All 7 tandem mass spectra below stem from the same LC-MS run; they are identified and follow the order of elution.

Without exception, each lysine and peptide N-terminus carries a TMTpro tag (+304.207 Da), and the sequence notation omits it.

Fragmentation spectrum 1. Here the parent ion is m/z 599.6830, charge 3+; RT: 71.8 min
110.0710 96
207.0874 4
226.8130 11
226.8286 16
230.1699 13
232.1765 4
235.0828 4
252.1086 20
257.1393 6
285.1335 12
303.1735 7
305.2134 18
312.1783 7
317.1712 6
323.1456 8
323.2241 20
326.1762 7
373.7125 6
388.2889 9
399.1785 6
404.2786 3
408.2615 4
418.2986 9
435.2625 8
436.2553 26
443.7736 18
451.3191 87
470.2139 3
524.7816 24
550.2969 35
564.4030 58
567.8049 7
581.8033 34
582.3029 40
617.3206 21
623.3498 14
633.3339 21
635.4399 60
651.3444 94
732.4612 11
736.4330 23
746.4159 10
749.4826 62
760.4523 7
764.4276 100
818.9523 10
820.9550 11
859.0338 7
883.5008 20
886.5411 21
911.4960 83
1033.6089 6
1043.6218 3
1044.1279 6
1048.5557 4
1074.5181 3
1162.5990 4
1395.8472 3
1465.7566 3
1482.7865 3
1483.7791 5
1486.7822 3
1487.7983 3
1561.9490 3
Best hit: MNTLFHNALK (99%)
Fragment annotation:
110.0710 96 imm(H)
207.0874 4 ?
226.8130 11 ?
226.8286 16 ?
230.1699 13 ?
232.1765 4 ?
235.0828 4 ?
252.1086 20 internal HN
257.1393 6 internal FH-CO
285.1335 12 internal FH
303.1735 7 ?
305.2134 18 cleaved tag
312.1783 7 ?
317.1712 6 ?
323.1456 8 internal HNA
323.2241 20 ?
326.1762 7 ?
373.7125 6 ?
388.2889 9 ?
399.1785 6 internal FHN
404.2786 3 ?
408.2615 4 a1
418.2986 9 ?
435.2625 8 y5-NH3^2
436.2553 26 b1
443.7736 18 y5^2
451.3191 87 y1
470.2139 3 internal FHNA
524.7816 24 b6^2
550.2969 35 b2
564.4030 58 y2
567.8049 7 ?
581.8033 34 b7^2
582.3029 40 b7^2+i
617.3206 21 b8^2
623.3498 14 a3
633.3339 21 b3-H2O
635.4399 60 y3
651.3444 94 b3
732.4612 11 y4-NH3
736.4330 23 a4
746.4159 10 b4-H2O
749.4826 62 y4
760.4523 7 ?
764.4276 100 b4
818.9523 10 ?
820.9550 11 ?
859.0338 7 ?
883.5008 20 a5
886.5411 21 y5
911.4960 83 b5
1033.6089 6 y6
1043.6218 3 ?
1044.1279 6 ?
1048.5557 4 b6
1074.5181 3 ?
1162.5990 4 b7
1395.8472 3 ?
1465.7566 3 ?
1482.7865 3 ?
1483.7791 5 ?
1486.7822 3 ?
1487.7983 3 ?
1561.9490 3 ?

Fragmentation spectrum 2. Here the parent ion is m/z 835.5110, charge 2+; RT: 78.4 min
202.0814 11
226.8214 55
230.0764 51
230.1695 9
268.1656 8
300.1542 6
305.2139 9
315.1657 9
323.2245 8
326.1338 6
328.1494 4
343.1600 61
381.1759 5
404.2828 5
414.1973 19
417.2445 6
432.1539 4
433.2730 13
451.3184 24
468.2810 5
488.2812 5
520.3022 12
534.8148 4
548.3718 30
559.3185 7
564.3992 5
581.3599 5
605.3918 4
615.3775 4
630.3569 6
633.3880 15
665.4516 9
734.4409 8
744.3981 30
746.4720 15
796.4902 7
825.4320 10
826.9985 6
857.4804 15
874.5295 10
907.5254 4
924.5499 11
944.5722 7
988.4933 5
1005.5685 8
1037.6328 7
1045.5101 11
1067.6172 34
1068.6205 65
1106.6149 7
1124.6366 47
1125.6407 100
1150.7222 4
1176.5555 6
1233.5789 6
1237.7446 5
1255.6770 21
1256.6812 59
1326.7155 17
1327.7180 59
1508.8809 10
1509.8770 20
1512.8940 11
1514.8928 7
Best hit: QSLIQMTLK (99%)
Fragment annotation:
202.0814 11 ?
226.8214 55 ?
230.0764 51 ?
230.1695 9 ?
268.1656 8 ?
300.1542 6 ?
305.2139 9 cleaved tag
315.1657 9 ?
323.2245 8 ?
326.1338 6 ?
328.1494 4 ?
343.1600 61 ?
381.1759 5 ?
404.2828 5 ?
414.1973 19 ?
417.2445 6 ?
432.1539 4 ?
433.2730 13 b1
451.3184 24 y1
468.2810 5 ?
488.2812 5 ?
520.3022 12 b2
534.8148 4 ?
548.3718 30 ?
559.3185 7 ?
564.3992 5 y2
581.3599 5 ?
605.3918 4 a3
615.3775 4 b3-H2O
630.3569 6 ?
633.3880 15 b3
665.4516 9 y3
734.4409 8 ?
744.3981 30 ?
746.4720 15 b4
796.4902 7 y4
825.4320 10 ?
826.9985 6 p-NH3^2
857.4804 15 ?
874.5295 10 b5
907.5254 4 y5-NH3
924.5499 11 y5
944.5722 7 ?
988.4933 5 ?
1005.5685 8 b6
1037.6328 7 y6
1045.5101 11 ?
1067.6172 34 ?
1068.6205 65 ?
1106.6149 7 b7
1124.6366 47 ?
1125.6407 100 ?
1150.7222 4 y7
1176.5555 6 ?
1233.5789 6 ?
1237.7446 5 y8
1255.6770 21 ?
1256.6812 59 ?
1326.7155 17 ?
1327.7180 59 ?
1508.8809 10 ?
1509.8770 20 ?
1512.8940 11 ?
1514.8928 7 ?

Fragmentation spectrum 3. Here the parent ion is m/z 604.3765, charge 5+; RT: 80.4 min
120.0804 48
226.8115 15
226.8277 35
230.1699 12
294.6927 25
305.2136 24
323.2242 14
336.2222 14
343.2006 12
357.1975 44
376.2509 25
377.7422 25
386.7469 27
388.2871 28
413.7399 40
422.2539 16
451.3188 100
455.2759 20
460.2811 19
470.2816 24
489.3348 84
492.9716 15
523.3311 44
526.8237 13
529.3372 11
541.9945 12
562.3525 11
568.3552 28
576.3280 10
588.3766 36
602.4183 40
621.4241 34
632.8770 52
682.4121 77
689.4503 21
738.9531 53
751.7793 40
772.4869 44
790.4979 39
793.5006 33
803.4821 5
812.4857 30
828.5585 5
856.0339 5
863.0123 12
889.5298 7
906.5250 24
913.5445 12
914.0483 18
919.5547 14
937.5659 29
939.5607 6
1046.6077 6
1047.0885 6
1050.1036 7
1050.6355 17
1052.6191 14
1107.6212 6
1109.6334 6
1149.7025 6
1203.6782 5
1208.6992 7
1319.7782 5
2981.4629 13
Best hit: VGDHLILTKPLGTGTLTAGLK (90%)
Fragment annotation:
120.0804 48 ?
226.8115 15 ?
226.8277 35 ?
230.1699 12 ?
294.6927 25 ?
305.2136 24 cleaved tag
323.2242 14 ?
336.2222 14 ?
343.2006 12 ?
357.1975 44 b4^2
376.2509 25 ?
377.7422 25 ?
386.7469 27 ?
388.2871 28 ?
413.7399 40 b5^2
422.2539 16 ?
451.3188 100 y1
455.2759 20 ?
460.2811 19 ?
470.2816 24 b6^2
489.3348 84 ?
492.9716 15 ?
523.3311 44 ?
526.8237 13 b7^2
529.3372 11 b9^3
541.9945 12 ?
562.3525 11 ?
568.3552 28 ?
576.3280 10 b3
588.3766 36 ?
602.4183 40 ?
621.4241 34 y3
632.8770 52 ?
682.4121 77 ?
689.4503 21 ?
738.9531 53 ?
751.7793 40 ?
772.4869 44 ?
790.4979 39 ?
793.5006 33 y5
803.4821 5 ?
812.4857 30 ?
828.5585 5 ?
856.0339 5 ?
863.0123 12 ?
889.5298 7 ?
906.5250 24 ?
913.5445 12 ?
914.0483 18 ?
919.5547 14 ?
937.5659 29 ?
939.5607 6 b6
1046.6077 6 ?
1047.0885 6 ?
1050.1036 7 ?
1050.6355 17 ?
1052.6191 14 ?
1107.6212 6 ?
1109.6334 6 ?
1149.7025 6 ?
1203.6782 5 ?
1208.6992 7 ?
1319.7782 5 ?
2981.4629 13 ?

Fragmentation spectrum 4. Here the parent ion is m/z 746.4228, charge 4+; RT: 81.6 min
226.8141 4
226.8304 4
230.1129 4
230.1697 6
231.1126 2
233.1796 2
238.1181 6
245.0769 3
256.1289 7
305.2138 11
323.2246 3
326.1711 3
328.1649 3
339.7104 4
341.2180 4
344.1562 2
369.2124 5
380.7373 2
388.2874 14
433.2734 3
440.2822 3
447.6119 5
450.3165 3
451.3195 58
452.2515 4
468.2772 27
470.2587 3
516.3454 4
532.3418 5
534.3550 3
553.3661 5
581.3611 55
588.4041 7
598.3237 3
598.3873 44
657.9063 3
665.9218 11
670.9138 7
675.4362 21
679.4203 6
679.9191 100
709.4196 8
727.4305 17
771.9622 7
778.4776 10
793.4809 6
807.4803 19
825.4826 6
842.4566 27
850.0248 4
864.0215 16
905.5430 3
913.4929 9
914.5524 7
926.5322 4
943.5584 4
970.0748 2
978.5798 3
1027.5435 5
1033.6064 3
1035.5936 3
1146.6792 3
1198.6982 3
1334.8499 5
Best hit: YIPFTKPSALTQNADEFK (99%)
Fragment annotation:
226.8141 4 ?
226.8304 4 ?
230.1129 4 internal TQ
230.1697 6 ?
231.1126 2 ?
233.1796 2 ?
238.1181 6 internal PSA-H2O
245.0769 3 internal DE
256.1289 7 internal PSA
305.2138 11 cleaved tag
323.2246 3 ?
326.1711 3 ?
328.1649 3 ?
339.7104 4 ?
341.2180 4 ?
344.1562 2 internal TQN
369.2124 5 internal PSAL
380.7373 2 ?
388.2874 14 ?
433.2734 3 ?
440.2822 3 a1
447.6119 5 ?
450.3165 3 ?
451.3195 58 y1
452.2515 4 ?
468.2772 27 b1
470.2587 3 internal PSALT
516.3454 4 internal TK-H2O
532.3418 5 ?
534.3550 3 internal TK
553.3661 5 a2
581.3611 55 b2
588.4041 7 ?
598.3237 3 ?
598.3873 44 y2
657.9063 3 ?
665.9218 11 ?
670.9138 7 b6-H2O^2
675.4362 21 ?
679.4203 6 ?
679.9191 100 b6^2
709.4196 8 y3-H2O
727.4305 17 y3
771.9622 7 b8^2
778.4776 10 internal PFTK
793.4809 6 ?
807.4803 19 b9^2
825.4826 6 b4
842.4566 27 y4
850.0248 4 ?
864.0215 16 b10^2
905.5430 3 b11-H2O^2
913.4929 9 y5
914.5524 7 b11^2
926.5322 4 b5
943.5584 4 ?
970.0748 2 ?
978.5798 3 b12^2
1027.5435 5 y6
1033.6064 3 ?
1035.5936 3 b13^2
1146.6792 3 ?
1198.6982 3 ?
1334.8499 5 ?

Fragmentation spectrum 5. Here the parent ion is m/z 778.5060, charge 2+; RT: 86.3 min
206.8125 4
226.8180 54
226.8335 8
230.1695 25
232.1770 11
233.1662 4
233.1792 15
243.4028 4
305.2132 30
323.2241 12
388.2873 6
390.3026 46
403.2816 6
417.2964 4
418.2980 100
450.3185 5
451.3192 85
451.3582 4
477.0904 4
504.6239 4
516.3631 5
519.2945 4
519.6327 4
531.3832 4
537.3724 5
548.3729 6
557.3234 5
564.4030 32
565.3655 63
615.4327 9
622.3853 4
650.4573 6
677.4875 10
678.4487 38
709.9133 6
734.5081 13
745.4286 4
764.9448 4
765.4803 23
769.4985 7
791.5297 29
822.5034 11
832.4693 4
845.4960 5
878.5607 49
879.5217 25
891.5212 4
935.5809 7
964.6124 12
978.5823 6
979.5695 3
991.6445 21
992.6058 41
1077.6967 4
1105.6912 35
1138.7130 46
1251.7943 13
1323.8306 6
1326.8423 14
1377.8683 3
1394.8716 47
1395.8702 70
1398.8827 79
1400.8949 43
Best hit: IFLSGGLIK (99%)
Fragment annotation:
206.8125 4 ?
226.8180 54 ?
226.8335 8 ?
230.1695 25 ?
232.1770 11 ?
233.1662 4 ?
233.1792 15 ?
243.4028 4 ?
305.2132 30 cleaved tag
323.2241 12 ?
388.2873 6 ?
390.3026 46 a1
403.2816 6 ?
417.2964 4 ?
418.2980 100 b1
450.3185 5 ?
451.3192 85 y1
451.3582 4 ?
477.0904 4 ?
504.6239 4 ?
516.3631 5 ?
519.2945 4 ?
519.6327 4 ?
531.3832 4 ?
537.3724 5 a2
548.3729 6 ?
557.3234 5 ?
564.4030 32 y2
565.3655 63 b2
615.4327 9 ?
622.3853 4 ?
650.4573 6 a3
677.4875 10 y3
678.4487 38 b3
709.9133 6 ?
734.5081 13 y4
745.4286 4 ?
764.9448 4 ?
765.4803 23 b4
769.4985 7 p-H2O^2
791.5297 29 y5
822.5034 11 b5
832.4693 4 ?
845.4960 5 ?
878.5607 49 y6
879.5217 25 b6
891.5212 4 ?
935.5809 7 ?
964.6124 12 a7
978.5823 6 ?
979.5695 3 ?
991.6445 21 y7
992.6058 41 b7
1077.6967 4 a8
1105.6912 35 b8
1138.7130 46 y8
1251.7943 13 ?
1323.8306 6 ?
1326.8423 14 ?
1377.8683 3 ?
1394.8716 47 ?
1395.8702 70 ?
1398.8827 79 ?
1400.8949 43 ?

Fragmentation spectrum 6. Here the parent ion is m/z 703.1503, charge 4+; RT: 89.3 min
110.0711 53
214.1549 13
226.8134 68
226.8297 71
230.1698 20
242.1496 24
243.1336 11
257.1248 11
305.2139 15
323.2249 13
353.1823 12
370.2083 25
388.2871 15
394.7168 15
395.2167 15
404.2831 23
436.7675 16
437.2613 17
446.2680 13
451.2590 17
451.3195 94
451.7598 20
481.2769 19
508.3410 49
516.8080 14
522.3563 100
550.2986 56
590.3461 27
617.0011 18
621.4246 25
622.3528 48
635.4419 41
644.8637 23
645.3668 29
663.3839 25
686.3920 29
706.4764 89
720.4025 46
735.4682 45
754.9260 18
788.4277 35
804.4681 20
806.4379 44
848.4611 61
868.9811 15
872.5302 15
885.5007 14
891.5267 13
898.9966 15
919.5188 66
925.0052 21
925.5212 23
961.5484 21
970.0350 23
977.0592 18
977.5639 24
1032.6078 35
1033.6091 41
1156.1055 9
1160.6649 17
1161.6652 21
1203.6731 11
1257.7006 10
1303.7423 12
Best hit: MNIGQILEVHLGWAAHNLGK (99%)
Fragment annotation:
110.0711 53 imm(H)
214.1549 13 ?
226.8134 68 ?
226.8297 71 ?
230.1698 20 ?
242.1496 24 ?
243.1336 11 ?
257.1248 11 ?
305.2139 15 cleaved tag
323.2249 13 ?
353.1823 12 ?
370.2083 25 ?
388.2871 15 ?
394.7168 15 ?
395.2167 15 ?
404.2831 23 ?
436.7675 16 y5^2
437.2613 17 ?
446.2680 13 ?
451.2590 17 ?
451.3195 94 y1
451.7598 20 ?
481.2769 19 ?
508.3410 49 y2
516.8080 14 ?
522.3563 100 ?
550.2986 56 b2
590.3461 27 ?
617.0011 18 ?
621.4246 25 y3
622.3528 48 ?
635.4419 41 ?
644.8637 23 ?
645.3668 29 b3-H2O
663.3839 25 b3
686.3920 29 ?
706.4764 89 ?
720.4025 46 b4
735.4682 45 y4
754.9260 18 ?
788.4277 35 ?
804.4681 20 ?
806.4379 44 ?
848.4611 61 b5
868.9811 15 ?
872.5302 15 y5
885.5007 14 ?
891.5267 13 ?
898.9966 15 ?
919.5188 66 ?
925.0052 21 b14-H2O^2
925.5212 23 ?
961.5484 21 b6
970.0350 23 ?
977.0592 18 ?
977.5639 24 ?
1032.6078 35 ?
1033.6091 41 ?
1156.1055 9 ?
1160.6649 17 ?
1161.6652 21 ?
1203.6731 11 b8
1257.7006 10 y9
1303.7423 12 ?

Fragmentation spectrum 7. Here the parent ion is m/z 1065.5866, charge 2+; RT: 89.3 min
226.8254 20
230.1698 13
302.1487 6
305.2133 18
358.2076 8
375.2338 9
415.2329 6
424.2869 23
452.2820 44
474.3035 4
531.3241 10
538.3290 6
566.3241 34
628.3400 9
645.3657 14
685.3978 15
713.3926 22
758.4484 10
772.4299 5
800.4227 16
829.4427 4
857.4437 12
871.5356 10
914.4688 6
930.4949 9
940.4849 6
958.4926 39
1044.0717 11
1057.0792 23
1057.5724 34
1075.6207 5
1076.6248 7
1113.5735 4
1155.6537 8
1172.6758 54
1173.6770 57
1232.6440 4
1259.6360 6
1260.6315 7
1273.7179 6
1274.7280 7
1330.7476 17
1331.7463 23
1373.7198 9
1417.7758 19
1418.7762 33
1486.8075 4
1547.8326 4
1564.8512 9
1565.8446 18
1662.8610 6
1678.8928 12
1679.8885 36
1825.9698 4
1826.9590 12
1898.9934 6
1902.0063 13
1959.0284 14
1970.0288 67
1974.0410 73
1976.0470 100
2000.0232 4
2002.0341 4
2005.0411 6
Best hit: FNFSGTPGFLINGVSLR (99%)
Fragment annotation:
226.8254 20 ?
230.1698 13 ?
302.1487 6 internal PGF
305.2133 18 cleaved tag
358.2076 8 y3-NH3
375.2338 9 y3
415.2329 6 internal PGFL
424.2869 23 a1
452.2820 44 b1
474.3035 4 y4
531.3241 10 y5
538.3290 6 a2
566.3241 34 b2
628.3400 9 y6-NH3
645.3657 14 y6
685.3978 15 a3
713.3926 22 b3
758.4484 10 y7
772.4299 5 a4
800.4227 16 b4
829.4427 4 ?
857.4437 12 b5
871.5356 10 y8
914.4688 6 ?
930.4949 9 a6
940.4849 6 b6-H2O
958.4926 39 b6
1044.0717 11 ?
1057.0792 23 p-NH3^2
1057.5724 34 p-NH3^2+i
1075.6207 5 y10
1076.6248 7 y10+i
1113.5735 4 ?
1155.6537 8 y11-NH3
1172.6758 54 y11
1173.6770 57 y11+i
1232.6440 4 ?
1259.6360 6 b9
1260.6315 7 b9+i
1273.7179 6 y12
1274.7280 7 y12+i
1330.7476 17 y13
1331.7463 23 y13+i
1373.7198 9 ?
1417.7758 19 y14
1418.7762 33 y14+i
1486.8075 4 ?
1547.8326 4 ?
1564.8512 9 y15
1565.8446 18 y15+i
1662.8610 6 ?
1678.8928 12 y16
1679.8885 36 ?
1825.9698 4 ?
1826.9590 12 ?
1898.9934 6 ?
1902.0063 13 ?
1959.0284 14 ?
1970.0288 67 ?
1974.0410 73 ?
1976.0470 100 ?
2000.0232 4 ?
2002.0341 4 ?
2005.0411 6 ?

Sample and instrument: Organism(s): Bdellovibrio bacteriovorus HD100. The sample: strain: HD100 and K-12 MG1655; material: cell pellet; genotype: wild type; medium: Ca/HEPES buffer. The protein sample was treated with trypsin for digestion. The experiment used Orbitrap Fusion Lumos as its mass spectrometer.